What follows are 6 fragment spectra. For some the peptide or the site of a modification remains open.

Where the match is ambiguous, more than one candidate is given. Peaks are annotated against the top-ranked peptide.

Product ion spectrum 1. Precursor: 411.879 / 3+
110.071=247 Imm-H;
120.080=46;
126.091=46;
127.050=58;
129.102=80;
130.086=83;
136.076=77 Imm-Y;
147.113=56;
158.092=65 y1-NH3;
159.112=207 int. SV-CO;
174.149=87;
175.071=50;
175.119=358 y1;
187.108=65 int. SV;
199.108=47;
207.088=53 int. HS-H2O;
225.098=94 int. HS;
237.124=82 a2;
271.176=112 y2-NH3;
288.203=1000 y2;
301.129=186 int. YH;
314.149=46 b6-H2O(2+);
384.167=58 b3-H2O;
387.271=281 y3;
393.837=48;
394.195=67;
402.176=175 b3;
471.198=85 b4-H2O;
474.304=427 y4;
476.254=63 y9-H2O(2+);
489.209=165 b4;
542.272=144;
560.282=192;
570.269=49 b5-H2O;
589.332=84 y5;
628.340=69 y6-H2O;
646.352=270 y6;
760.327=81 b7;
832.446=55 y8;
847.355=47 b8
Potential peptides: {"TYHSVGDSVLR": "99%"}

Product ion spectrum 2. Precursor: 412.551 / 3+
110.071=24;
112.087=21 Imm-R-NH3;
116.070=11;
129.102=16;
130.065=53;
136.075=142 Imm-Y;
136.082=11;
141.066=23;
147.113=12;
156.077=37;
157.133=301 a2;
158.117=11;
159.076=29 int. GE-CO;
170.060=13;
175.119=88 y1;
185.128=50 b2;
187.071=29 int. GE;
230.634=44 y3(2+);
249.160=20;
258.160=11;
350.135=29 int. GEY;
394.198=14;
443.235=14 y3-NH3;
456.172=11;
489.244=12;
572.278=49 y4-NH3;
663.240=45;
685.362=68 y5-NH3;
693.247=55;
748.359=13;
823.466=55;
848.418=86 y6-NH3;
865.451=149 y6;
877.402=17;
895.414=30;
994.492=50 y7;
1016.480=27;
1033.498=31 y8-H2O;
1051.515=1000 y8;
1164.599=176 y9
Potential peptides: {"ALGEYLERER": "99%"}

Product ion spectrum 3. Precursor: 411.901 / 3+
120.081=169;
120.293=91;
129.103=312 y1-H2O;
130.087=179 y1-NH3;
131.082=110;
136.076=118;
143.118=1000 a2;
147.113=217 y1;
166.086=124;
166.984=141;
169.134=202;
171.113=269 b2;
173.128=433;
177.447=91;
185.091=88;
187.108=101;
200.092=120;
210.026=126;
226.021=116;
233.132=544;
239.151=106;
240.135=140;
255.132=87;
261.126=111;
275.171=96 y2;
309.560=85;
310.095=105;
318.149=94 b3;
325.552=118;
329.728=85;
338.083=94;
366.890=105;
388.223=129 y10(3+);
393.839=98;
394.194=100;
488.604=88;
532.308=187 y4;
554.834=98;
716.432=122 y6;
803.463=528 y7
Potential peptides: {"AVM[+15.9949]ISAIEKQK": "99%"}

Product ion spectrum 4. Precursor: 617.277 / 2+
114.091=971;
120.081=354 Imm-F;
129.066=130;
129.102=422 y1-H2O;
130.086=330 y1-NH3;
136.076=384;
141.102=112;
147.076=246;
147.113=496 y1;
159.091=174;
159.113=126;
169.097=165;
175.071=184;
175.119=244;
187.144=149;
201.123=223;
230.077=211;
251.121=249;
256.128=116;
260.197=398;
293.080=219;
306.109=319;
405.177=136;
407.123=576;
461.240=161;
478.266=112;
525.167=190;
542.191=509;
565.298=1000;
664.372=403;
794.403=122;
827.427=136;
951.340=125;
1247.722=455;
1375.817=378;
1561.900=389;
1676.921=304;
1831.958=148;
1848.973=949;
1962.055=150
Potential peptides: {"IFPHVCDDCGK": "60%"}

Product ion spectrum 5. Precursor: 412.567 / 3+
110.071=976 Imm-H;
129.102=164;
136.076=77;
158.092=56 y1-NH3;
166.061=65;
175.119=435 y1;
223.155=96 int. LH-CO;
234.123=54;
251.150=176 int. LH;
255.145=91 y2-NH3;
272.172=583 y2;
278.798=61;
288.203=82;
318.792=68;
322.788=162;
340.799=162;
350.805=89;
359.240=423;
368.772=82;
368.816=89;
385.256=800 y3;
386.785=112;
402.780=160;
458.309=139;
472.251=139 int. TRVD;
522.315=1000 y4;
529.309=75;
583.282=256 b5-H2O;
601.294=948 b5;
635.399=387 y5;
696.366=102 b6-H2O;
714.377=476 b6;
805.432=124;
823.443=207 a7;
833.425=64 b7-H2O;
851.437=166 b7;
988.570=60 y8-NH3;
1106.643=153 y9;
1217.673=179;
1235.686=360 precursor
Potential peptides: {"ETRVDLHLPR": "99%"}

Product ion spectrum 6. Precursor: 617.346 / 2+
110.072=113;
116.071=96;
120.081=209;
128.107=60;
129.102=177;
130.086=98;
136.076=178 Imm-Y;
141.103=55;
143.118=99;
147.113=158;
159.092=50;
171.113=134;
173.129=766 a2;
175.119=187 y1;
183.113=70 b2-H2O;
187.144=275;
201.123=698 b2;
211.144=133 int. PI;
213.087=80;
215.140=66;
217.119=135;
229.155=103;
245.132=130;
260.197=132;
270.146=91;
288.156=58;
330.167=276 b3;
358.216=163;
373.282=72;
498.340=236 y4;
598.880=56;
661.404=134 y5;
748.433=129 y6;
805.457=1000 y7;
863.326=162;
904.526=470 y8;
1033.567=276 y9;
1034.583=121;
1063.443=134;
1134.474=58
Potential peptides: {"SLEVGSYPILR": "99%"}

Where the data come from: Taxon: Homo sapiens. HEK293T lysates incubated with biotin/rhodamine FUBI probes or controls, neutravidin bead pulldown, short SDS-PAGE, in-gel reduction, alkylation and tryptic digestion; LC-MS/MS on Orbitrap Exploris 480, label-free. Experimental condition: strain: HEK293T; material: cell lysate pulldown; extract: neutravidin affinity pulldown. The protease here was trypsin. Mass spectrometer: Orbitrap Exploris 480. Fragment peaks have been charge-reduced to 1+ wherever their charge could be determined.